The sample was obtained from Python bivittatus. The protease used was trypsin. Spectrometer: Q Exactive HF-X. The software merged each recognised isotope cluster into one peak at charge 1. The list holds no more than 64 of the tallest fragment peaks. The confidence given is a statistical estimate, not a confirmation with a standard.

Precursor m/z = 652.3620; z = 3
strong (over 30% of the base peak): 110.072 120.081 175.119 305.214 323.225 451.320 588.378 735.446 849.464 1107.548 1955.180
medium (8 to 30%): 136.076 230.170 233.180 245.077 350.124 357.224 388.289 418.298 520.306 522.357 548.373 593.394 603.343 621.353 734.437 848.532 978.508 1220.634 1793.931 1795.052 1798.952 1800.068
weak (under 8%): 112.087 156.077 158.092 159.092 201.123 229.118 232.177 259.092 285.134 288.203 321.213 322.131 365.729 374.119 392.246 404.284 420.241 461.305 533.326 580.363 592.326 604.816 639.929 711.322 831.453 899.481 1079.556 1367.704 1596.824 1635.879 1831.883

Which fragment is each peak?
110.072 imm H; 120.081 imm F; 201.123 int(LD-CO); 229.118 int(LD); 245.077 int(DE); 259.092 int(EE); 285.134 int(FH); 305.214 intact tag; 374.119 int(DEE); 392.246 b1; 451.320 y1; 520.306 b2; 588.378 y2; 603.343 b3-H2O; 621.353 b3; 734.437 b4; 735.446 y3; 831.453 b5-H2O; 848.532 y4; 849.464 b5; 978.508 b6; 1079.556 a7; 1107.548 b7; 1220.634 b8; 1367.704 b9

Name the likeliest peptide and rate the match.
(tmtpro)-SQTLDEELFHK(tmtpro)
How sure: 0.99

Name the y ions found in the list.
y1, y2, y3 and y4.

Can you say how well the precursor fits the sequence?
That is an error of -0.8 ppm, since the calculated m/z is 652.3625.

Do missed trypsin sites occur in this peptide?
No.

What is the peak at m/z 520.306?
m/z 520.306 is assigned as b2, that is, the first 2 residues (SQ), charge 1+.